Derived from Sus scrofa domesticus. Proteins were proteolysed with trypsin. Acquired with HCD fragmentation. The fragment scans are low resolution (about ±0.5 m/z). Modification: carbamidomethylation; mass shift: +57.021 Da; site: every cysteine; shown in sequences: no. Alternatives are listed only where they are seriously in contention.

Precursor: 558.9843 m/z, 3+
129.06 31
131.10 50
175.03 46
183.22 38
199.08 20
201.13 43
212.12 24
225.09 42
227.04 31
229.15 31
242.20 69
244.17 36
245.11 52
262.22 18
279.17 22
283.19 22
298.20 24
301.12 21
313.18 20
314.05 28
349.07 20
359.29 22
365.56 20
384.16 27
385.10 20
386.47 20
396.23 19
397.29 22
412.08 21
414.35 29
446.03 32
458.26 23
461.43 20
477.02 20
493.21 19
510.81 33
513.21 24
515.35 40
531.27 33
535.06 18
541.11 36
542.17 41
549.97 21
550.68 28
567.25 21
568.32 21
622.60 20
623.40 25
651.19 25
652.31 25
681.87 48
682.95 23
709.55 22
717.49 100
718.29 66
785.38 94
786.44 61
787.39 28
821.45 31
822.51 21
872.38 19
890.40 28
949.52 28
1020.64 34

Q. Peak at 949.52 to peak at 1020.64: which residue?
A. They sit 71.12 apart, and that matches alanine (A) (residue mass 71.04).

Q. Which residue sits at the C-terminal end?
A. Arginine, R.

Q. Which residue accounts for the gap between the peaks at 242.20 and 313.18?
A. For a gap of 70.98, the match is alanine (A), with residue mass 71.04.

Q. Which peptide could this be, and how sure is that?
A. LQATQLAQGLGYKGAR
Conf.: confident, 99%

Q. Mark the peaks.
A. y1 (175.03), y6 (651.19), y8 (821.45), y9 (949.52), y10 (1020.64), y10++ (510.81), y11++ (567.25), y13++ (681.87), y14++ (717.49), b2 (242.20), b3 (313.18), b4 (414.35), b5 (542.17), b10++ (513.21), b11++ (541.11), b4-H2O (396.23), b4-NH3 (397.29)

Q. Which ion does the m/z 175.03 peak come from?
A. That's y1 at m/z 175.03, in other words the last residue (R), charge 1+.